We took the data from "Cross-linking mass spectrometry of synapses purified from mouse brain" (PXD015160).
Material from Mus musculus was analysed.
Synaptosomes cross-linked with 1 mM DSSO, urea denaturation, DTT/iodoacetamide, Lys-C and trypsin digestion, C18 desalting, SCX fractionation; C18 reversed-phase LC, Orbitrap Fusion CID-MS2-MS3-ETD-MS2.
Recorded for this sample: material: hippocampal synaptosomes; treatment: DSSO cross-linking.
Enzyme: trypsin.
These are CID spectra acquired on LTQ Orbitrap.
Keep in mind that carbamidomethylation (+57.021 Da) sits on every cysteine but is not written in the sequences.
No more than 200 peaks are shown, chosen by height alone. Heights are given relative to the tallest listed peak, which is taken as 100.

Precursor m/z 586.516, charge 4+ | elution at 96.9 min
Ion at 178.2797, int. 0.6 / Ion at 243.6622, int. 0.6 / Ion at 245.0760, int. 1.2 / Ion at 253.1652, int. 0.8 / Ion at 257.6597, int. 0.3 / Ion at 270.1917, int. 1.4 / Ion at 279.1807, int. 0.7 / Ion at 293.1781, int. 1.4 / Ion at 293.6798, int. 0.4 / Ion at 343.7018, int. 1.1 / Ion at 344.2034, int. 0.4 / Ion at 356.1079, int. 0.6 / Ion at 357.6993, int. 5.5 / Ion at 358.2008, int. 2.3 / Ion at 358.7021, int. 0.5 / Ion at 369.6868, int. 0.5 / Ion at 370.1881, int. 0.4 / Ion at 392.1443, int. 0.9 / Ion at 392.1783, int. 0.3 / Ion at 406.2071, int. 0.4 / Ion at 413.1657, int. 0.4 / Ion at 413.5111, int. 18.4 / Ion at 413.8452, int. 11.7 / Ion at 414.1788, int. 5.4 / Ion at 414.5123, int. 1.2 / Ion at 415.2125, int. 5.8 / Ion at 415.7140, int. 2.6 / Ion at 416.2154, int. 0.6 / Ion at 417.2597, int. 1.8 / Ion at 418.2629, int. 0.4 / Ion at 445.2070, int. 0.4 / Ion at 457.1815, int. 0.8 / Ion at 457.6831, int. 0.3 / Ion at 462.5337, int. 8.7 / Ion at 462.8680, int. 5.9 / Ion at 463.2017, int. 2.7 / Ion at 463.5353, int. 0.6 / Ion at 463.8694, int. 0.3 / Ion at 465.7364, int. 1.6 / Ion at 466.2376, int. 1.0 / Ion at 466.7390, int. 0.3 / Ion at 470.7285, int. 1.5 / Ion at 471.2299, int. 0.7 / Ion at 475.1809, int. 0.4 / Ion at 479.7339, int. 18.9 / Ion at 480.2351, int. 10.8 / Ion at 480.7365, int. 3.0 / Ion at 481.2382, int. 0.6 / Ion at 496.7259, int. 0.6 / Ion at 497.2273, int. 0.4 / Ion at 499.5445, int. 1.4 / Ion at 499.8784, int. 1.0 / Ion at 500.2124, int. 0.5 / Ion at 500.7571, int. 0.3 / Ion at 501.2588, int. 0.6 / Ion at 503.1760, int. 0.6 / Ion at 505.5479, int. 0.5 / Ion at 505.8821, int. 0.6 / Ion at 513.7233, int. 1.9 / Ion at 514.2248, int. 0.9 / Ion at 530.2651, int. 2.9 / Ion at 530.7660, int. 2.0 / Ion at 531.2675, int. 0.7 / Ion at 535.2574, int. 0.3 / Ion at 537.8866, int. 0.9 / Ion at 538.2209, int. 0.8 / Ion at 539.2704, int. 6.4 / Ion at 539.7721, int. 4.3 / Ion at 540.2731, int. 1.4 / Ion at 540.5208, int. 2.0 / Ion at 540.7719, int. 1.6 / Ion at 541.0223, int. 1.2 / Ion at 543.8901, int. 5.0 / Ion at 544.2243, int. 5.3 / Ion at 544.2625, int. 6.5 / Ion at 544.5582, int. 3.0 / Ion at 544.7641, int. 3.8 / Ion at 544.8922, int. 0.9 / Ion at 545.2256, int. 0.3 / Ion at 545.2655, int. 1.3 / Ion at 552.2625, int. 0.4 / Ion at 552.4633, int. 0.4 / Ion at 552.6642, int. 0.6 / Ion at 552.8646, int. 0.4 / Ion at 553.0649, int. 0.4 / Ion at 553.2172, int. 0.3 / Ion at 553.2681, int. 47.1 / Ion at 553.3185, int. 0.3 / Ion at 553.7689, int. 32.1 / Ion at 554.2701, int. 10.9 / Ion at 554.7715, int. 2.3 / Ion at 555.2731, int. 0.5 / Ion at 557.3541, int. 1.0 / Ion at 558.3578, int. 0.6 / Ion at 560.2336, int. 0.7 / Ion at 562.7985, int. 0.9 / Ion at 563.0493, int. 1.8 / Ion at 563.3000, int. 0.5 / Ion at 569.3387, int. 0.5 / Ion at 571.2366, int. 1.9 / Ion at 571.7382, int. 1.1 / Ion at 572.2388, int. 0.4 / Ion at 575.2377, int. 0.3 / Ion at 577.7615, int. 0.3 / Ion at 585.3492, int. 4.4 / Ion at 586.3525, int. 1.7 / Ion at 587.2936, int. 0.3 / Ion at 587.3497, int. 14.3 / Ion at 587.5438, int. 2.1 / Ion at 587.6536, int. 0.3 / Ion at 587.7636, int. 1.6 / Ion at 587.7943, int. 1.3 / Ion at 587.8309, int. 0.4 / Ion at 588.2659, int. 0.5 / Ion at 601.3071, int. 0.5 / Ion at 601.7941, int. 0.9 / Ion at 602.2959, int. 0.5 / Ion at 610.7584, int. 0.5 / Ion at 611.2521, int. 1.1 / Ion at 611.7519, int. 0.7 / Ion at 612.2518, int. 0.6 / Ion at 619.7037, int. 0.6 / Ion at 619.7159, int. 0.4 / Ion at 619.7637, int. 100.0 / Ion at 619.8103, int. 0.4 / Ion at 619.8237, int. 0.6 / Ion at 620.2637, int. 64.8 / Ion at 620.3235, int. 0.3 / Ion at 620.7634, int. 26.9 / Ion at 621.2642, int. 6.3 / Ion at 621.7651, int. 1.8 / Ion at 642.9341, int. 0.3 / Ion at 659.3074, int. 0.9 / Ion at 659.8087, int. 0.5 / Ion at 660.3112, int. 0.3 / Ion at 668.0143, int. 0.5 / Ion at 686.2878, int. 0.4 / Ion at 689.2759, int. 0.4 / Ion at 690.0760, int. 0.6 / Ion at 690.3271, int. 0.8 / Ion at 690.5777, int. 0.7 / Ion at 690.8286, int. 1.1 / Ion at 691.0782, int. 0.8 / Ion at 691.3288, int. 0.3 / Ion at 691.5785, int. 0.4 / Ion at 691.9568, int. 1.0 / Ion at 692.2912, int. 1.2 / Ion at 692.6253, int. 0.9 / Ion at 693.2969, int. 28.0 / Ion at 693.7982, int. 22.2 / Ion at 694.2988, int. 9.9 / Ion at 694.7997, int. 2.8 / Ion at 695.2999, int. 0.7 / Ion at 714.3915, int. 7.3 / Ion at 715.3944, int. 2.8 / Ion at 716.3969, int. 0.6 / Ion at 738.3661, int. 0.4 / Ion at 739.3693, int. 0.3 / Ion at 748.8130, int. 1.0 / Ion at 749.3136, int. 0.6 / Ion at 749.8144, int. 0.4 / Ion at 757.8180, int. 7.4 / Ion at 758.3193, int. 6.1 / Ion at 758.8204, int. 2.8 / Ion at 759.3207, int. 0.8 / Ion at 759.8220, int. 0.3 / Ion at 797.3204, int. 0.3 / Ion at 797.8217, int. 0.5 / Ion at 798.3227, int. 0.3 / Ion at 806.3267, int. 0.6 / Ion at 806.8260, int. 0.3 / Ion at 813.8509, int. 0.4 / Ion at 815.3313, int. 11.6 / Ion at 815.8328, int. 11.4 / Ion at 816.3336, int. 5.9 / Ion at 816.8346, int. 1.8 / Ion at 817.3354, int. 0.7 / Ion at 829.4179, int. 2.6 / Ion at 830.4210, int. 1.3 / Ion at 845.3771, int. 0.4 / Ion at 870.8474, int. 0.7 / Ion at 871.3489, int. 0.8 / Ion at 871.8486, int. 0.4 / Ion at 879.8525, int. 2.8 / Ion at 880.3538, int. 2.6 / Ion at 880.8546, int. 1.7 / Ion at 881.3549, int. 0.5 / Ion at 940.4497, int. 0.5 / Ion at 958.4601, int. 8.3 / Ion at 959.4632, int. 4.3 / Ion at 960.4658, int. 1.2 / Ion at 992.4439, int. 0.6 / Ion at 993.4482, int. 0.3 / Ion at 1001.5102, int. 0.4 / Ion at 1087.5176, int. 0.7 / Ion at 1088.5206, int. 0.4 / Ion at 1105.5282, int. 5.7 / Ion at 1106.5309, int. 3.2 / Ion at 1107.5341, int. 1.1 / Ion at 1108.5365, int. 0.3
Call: LRFPAEDEFPDLSSHNNHM[Oxidation]A
Estimated confidence: 0.70
Competing matches: LRFPAEDEFPDLSSH[Oxidation]NNHMA (confidence 0.10); LRFPAEDEFPDLSSHNNH[Oxidation]MA (confidence 0.10)
From protein: Creatine kinase B-type (Ckb, Q04447); Residues: 12-31
Interpreted peaks for the leading candidate: 457.1815 y(8)^2+; 513.7233 y(9)^2+; 571.2366 y(10)^2+; 619.7637 y(11)^2+; 413.5111 y(11)^3+; 693.2969 y(12)^2+; 462.5337 y(12)^3+; 757.8180 y(13)^2+; 505.5479 y(13)^3+; 815.3313 y(14)^2+; 543.8901 y(14)^3+; 879.8525 y(15)^2+; 642.9341 y(17)^3+; 691.9568 y(18)^3+; 270.1917 b(2); 417.2597 b(3); 257.6597 b(4)^2+; 293.1781 b(5)^2+; 714.3915 b(6); 357.6993 b(6)^2+; 829.4179 b(7); 415.2125 b(7)^2+; 958.4601 b(8); 479.7339 b(8)^2+; 1105.5282 b(9); 553.2681 b(9)^2+; 601.7941 b(10)^2+; 659.3074 b(11)^2+; 587.7636 y(11)-CH4SO^2+; 610.7584 y(11)-H2O^2+; 611.2521 y(11)-NH3^2+; 748.8130 y(13)-H2O^2+; 806.3267 y(14)-H2O^2+; 870.8474 y(15)-H2O^2+; 253.1652 b(2)-NH3; 406.2071 b(7)-H2O^2+; 940.4497 b(8)-H2O; 470.7285 b(8)-H2O^2+; 1087.5176 b(9)-H2O; 544.2625 b(9)-H2O^2+; 245.0760 int. ED; 392.1443 int. DEF; 413.1657 int. PAED; 445.2070 int. FPAE; 689.2759 int. PAEDEF; 293.6798 b(5)^2+ 13C; 358.2008 b(6)^2+ 13C; 358.7021 b(6)^2+ 13C2; 413.8452 y(11)^3+ 13C; 414.1788 y(11)^3+ 13C2; 414.5123 y(11)^3+ 13C3; 415.7140 b(7)^2+ 13C; 416.2154 b(7)^2+ 13C2; 418.2629 b(3) 13C; 457.6831 y(8)^2+ 13C; 462.8680 y(12)^3+ 13C; 463.2017 y(12)^3+ 13C2; 463.5353 y(12)^3+ 13C3; 471.2299 b(8)-H2O^2+ 13C; 480.2351 b(8)^2+ 13C; 480.7365 b(8)^2+ 13C2; 481.2382 b(8)^2+ 13C3; 505.8821 y(13)^3+ 13C; 514.2248 y(9)^2+ 13C; 544.2243 y(14)^3+ 13C; 544.5582 y(14)^3+ 13C2; 544.7641 b(9)-H2O^2+ 13C; 544.8922 y(14)^3+ 13C3; 545.2655 b(9)-H2O^2+ 13C2; 553.7689 b(9)^2+ 13C; 554.2701 b(9)^2+ 13C2; 554.7715 b(9)^2+ 13C3; 571.7382 y(10)^2+ 13C; 572.2388 y(10)^2+ 13C2; 588.2659 y(11)-CH4SO^2+ 13C; 602.2959 b(10)^2+ 13C; 611.7519 y(11)-NH3^2+ 13C; 612.2518 y(11)-NH3^2+ 13C2; 620.2637 y(11)^2+ 13C; 620.7634 y(11)^2+ 13C2; 621.2642 y(11)^2+ 13C3; 659.8087 b(11)^2+ 13C; 660.3112 b(11)^2+ 13C2; 692.2912 y(18)^3+ 13C; 692.6253 y(18)^3+ 13C2; 693.7982 y(12)^2+ 13C; 694.2988 y(12)^2+ 13C2; 694.7997 y(12)^2+ 13C3; 715.3944 b(6) 13C; 716.3969 b(6) 13C2; 749.3136 y(13)-H2O^2+ 13C; 749.8144 y(13)-H2O^2+ 13C2; 758.3193 y(13)^2+ 13C; 758.8204 y(13)^2+ 13C2; 759.3207 y(13)^2+ 13C3; 806.8260 y(14)-H2O^2+ 13C; 815.8328 y(14)^2+ 13C; 816.3336 y(14)^2+ 13C2; 816.8346 y(14)^2+ 13C3; 830.4210 b(7) 13C; 871.3489 y(15)-H2O^2+ 13C; 871.8486 y(15)-H2O^2+ 13C2; 880.3538 y(15)^2+ 13C; 880.8546 y(15)^2+ 13C2; 881.3549 y(15)^2+ 13C3; 959.4632 b(8) 13C; 960.4658 b(8) 13C2; 1088.5206 b(9)-H2O 13C; 1106.5309 b(9) 13C; 1107.5341 b(9) 13C2; 1108.5365 b(9) 13C3